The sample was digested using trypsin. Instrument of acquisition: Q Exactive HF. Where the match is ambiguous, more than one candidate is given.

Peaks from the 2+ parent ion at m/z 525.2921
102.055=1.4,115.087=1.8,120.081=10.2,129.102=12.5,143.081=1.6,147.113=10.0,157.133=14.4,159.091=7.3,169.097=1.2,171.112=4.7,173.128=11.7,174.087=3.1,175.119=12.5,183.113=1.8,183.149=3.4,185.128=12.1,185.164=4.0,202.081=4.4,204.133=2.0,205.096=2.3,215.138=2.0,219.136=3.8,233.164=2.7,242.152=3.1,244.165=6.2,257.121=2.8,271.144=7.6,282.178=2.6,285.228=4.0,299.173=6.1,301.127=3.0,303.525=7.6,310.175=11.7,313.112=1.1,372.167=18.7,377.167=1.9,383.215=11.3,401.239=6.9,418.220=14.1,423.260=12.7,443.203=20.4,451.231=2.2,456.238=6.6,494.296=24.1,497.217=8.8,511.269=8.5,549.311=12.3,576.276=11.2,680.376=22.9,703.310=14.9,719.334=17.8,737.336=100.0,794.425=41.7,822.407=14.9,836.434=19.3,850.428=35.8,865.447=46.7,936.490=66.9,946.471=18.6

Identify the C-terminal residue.
Lysine (K)

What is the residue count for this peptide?
Length: 9 residues.

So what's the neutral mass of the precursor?
1048.570 Da [(m/z − 1.00728) × 2].

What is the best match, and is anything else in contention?
LAANWALYK - secure

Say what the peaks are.
936.49 y8+ | 865.45 y7+ | 794.43 y6+ | 494.30 y4+ | 680.38 y5+ | 443.20 int(AANW) | 372.17 int(ANW) | 157.13 a2+ | 423.26 y3+ | 129.10 y1-H2O+ | 185.13 b2+ | 310.18 y2+ | 147.11 y1+ | 159.09 W immonium

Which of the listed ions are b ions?
b2.

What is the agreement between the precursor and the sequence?
Using the theoretical m/z of 525.2926, one obtains an error of -0.9 ppm.